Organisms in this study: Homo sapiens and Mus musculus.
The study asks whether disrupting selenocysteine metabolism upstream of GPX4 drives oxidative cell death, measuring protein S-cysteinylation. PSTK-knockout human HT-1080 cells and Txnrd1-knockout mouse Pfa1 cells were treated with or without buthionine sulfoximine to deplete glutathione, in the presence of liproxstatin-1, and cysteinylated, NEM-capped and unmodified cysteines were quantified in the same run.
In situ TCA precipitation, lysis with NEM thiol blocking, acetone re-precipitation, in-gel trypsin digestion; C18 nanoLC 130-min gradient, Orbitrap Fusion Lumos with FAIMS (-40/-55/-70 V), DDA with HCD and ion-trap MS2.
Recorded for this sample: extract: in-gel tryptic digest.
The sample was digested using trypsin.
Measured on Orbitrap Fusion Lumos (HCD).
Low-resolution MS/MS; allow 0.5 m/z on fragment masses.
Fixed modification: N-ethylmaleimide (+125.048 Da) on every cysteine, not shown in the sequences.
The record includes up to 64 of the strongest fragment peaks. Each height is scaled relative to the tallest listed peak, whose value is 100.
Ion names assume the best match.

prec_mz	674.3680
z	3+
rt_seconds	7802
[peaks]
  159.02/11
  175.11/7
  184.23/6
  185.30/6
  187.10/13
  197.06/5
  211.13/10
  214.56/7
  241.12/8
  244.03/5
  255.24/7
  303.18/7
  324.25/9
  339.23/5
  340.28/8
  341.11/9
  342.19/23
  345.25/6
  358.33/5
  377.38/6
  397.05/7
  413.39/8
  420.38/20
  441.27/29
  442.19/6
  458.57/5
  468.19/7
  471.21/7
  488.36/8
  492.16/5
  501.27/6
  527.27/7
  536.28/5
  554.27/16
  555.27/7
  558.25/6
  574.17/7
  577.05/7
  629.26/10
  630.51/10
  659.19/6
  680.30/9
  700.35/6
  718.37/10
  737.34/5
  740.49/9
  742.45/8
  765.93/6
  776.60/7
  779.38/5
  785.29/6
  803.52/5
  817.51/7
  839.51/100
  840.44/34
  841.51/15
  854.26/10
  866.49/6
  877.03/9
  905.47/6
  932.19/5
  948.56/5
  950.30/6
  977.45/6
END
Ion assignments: 175.11 = y1 +R | 629.26 = y4 +LIC | 742.45 = y5 +L | 839.51 = y6 +P | 420.38 = y6++ | 342.19 = b3 +[+42.0106]-LAD | 441.27 = b4 +V | 554.27 = b5 +L | 740.49 = b6 +W | 471.21 = b8++ +NS | 324.25 = b3-H2O | 536.28 = b5-H2O | 159.02 = imm(W) | 442.19 = b4 isotope | 555.27 = b5 isotope
Match: [+42.0106]-LADVLWNSQIPLLICR, probability 80%